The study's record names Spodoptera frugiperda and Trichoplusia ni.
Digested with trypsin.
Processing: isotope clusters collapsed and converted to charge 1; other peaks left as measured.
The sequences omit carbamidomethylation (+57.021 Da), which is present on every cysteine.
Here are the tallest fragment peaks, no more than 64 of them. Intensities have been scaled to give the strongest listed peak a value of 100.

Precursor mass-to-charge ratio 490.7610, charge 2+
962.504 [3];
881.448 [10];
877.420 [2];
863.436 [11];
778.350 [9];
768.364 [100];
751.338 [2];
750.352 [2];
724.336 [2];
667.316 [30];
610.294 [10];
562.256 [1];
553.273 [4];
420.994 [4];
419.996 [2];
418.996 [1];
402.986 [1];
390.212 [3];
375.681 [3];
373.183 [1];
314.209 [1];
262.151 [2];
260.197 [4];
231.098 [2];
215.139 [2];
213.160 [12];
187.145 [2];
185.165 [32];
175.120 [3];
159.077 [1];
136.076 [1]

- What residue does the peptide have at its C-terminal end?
  The residue is arginine (R).

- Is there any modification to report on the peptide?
  Modifications to report: none.

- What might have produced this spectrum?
  VLTGGYQSR - almost certain, 99%

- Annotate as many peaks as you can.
  - y(1), 175.120
- y(2), 262.151
- y(3), 390.212
- y(4), 553.273
- y(5), 610.294
- y(6), 667.316
- y(7), 768.364
- y(8), 881.448
- b(2), 213.160
- b(3), 314.209
- y(3)-NH3, 373.183
- y(7)-H2O, 750.352
- y(7)-NH3, 751.338
- y(7)-H2O++, 375.681
- y(8)-H2O, 863.436
- a(2), 185.165
- int TG, 159.077
- int LT-CO, 187.145
- int LT, 215.139
- Y immonium, 136.076

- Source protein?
  SFRICE_008953 (SFRICE_008953, A0A2H1VZB2, Spodoptera frugiperda), residues 785 to 793 (not unique: other genes encoding it, 2).

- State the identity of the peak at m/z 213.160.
  The ion observed at m/z 213.160 is b(2). It represents the first 2 residues (VL), charge 1+.

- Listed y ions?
  y1, y2, y3, y4, y5, y6, y7 and y8.